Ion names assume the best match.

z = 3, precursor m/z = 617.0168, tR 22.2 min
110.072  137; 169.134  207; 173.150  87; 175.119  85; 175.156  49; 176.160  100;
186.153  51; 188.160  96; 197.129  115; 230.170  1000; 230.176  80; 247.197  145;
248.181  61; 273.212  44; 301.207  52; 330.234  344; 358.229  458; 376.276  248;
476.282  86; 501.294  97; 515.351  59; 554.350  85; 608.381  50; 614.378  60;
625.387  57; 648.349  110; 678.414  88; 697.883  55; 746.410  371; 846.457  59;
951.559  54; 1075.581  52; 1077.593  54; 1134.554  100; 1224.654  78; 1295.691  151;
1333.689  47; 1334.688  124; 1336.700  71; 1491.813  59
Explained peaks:
ion	m/z
y1 +K[+229.1629]	376.276
y6	951.559
y6²⁺	476.282
y9 +GSE	1224.654
y10 +A	1295.691
y10²⁺	648.349
y11²⁺ +V	697.883
y12 +P	1491.813
y12²⁺	746.410
b1 +[+229.1629]-Q	358.229
b3 +PV	554.350
b4 +A	625.387
y2-NH3	515.351
y3-NH3	678.414
a1	330.234
internal PV-CO	169.134
internal PV	197.129
whole tag	230.170
Ranked matches: {"[+229.1629]-QPVAGSEGAQYRK[+229.1629]": "confident"}
Formula: C75[13C]8H135N21[15N]2O24; Theoretical neutral mass: 1848.0259 Da; Error: +1.4 ppm; Cleavages seen: 6 of 12; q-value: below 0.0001; Protein: Testin (TES, Q9UGI8); Location: 135-147; Species: Homo sapiens; Residues the ladder does not order: G5-E7, G8-R12

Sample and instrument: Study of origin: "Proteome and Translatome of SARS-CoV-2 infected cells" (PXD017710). The sample was obtained from Homo sapiens. The sample: run type: fraction series; material: cells; fraction: 4. The peptides come from proteins digested with trypsin. For these measurements the instrument was Q Exactive HF and fragmentation was done by HCD.